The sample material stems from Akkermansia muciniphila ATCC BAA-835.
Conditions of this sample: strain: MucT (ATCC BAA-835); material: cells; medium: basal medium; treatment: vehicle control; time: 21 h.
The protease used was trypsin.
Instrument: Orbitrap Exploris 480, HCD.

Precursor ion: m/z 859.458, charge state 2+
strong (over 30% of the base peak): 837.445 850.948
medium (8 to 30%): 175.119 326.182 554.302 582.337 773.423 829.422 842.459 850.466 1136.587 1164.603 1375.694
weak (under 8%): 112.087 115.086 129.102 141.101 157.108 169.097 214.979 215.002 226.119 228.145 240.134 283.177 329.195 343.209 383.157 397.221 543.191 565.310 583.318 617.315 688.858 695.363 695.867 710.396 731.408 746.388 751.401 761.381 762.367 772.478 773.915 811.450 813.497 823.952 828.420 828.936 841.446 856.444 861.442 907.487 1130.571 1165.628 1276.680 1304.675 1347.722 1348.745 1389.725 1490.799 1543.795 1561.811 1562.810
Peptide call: RATPQPQQTQPAAPAR
ID confidence: very high, 99%
Chemical formula: C72H120N26O23; Calculated monoisotopic mass: 1716.9020 Da; Bond coverage: 11 of 15; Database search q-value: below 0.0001; Protein match: Uncharacterized protein (Amuc_0715, B2UQ17); Position in protein: 69-84; Observed mass: 1716.901 Da
Marked peaks: 175.119 y1, 343.209 y3, 582.337 y6, 710.396 y7, 811.450 y8, 1164.603 y11, 1389.725 y13, 695.363 y13(2+), 1490.799 y14, 1561.811 y15, 228.145 b2, 329.195 b3, 554.302 b5, 907.487 b8, 1136.587 b10, 617.315 b11(2+), 1304.675 b12, 1375.694 b13, 1543.795 b15, 157.108 y1-H2O, 326.182 y3-NH3, 397.221 y4-NH3, 565.310 y6-NH3, 1276.680 a12, 1347.722 a13, 850.466 prec-H2O(2+), 850.948 prec-NH3(2+), 141.101 PA-CO internal, 169.097 PA internal, 226.119 PQ internal, 240.134 PAA internal, 112.087 Imm-R-NH3, 695.867 y13(2+) iso1, 1562.810 y15 iso1